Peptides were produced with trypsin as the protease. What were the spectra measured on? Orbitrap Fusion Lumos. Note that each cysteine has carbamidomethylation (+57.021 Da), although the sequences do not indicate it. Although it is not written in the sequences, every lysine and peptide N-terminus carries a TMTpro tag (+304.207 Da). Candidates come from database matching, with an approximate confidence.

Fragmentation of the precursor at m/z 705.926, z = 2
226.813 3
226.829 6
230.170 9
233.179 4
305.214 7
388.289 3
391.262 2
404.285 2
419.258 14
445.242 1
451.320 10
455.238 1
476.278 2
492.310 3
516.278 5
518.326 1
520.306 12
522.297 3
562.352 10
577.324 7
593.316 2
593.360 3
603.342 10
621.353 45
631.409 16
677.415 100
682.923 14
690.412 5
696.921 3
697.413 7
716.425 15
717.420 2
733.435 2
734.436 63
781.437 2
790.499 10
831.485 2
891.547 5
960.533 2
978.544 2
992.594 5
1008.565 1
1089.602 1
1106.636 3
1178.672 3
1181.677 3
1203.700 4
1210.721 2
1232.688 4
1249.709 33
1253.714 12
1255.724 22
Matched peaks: 451.320 (y1) | 677.415 (y3) | 790.499 (y4) | 891.547 (y5) | 992.594 (y6) | 419.258 (b1) | 520.306 (b2) | 621.353 (b3) | 734.436 (b4) | 831.485 (b5) | 960.533 (b6) | 562.352 (y2-18) | 603.342 (b3-18) | 716.425 (b4-18) | 391.262 (a1) | 492.310 (a2) | 593.360 (a3) | 696.921 (precursor-18^2+) | 697.413 (precursor-17^2+) | 305.214 (tag ion)
Likeliest peptide: NTTIPT[Formyl]K - 0.90
Elemental formula: C50[13C]14H109N11[15N]4O19
Calculated monoisotopic mass: 1409.8375 Da
Share of listed intensity explained: 64%
Backbone bonds with an ion: 6 of 6
Measured neutral mass: 1409.837 Da
Residues the ladder does not order: none